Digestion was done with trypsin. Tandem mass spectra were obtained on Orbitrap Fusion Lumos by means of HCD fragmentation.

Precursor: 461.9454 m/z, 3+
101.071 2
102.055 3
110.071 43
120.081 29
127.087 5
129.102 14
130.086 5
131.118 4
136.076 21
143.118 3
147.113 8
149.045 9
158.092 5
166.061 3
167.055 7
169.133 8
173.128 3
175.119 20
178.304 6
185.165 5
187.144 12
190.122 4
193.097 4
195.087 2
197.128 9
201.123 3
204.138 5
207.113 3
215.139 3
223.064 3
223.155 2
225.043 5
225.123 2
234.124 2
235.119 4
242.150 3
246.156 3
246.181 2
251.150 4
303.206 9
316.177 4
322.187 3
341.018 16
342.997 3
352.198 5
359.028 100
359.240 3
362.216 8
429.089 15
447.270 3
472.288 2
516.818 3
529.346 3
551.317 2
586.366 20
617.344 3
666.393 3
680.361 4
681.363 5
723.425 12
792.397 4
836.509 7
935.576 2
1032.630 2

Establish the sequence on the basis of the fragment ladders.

A neutral mass of 1382.814 Da follows from the precursor at m/z 461.9454 with charge 3+.

The y series goes from the C-terminus, and its starting value is water plus a proton (19.018):
y1 175.119: +156.101 = R
y2 246.156: +71.037 = A
y3 359.240: +113.084 = L/I
y5 529.346: +170.106 = a gap consistent with A + V, or G + L/I
y6 586.366: +57.020 = G
y7 723.425: +137.059 = H
y8 836.509: +113.084 = L/I
y9 935.576: +99.067 = V
y10 1032.630: +97.054 = P
Whole peptide (MH+) minus the last y ion: 351.19 = an unresolved gap

b ions in order from the N-terminus, measured from a proton (1.007):
b2 215.139: +214.132 = a gap consistent with L/I + T
b3 352.198: +137.059 = H

From these steps alone: [214.132 Da]HPVLHG[170.106 Da]LAR. Any L could be I.

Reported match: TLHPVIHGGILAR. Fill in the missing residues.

The gap of 214.132 is TL, calculated 214.132.
The gap of 170.106 is GI, calculated 170.106.
Its calculated mass is 1382.815 Da, and the precursor gives 1382.814.

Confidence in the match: very strong
Fragment matches:
immonium H: 110.071
y1-NH3: 158.092
y1: 175.119
a2: 187.144
b2-H2O: 197.128
b2: 215.139
y2: 246.156
b3: 352.198
y3: 359.240
y7++: 362.216
internal LHPV: 447.270
y10++: 516.818
y5: 529.346
y6: 586.366
y7: 723.425
y8: 836.509
y9: 935.576
y10: 1032.630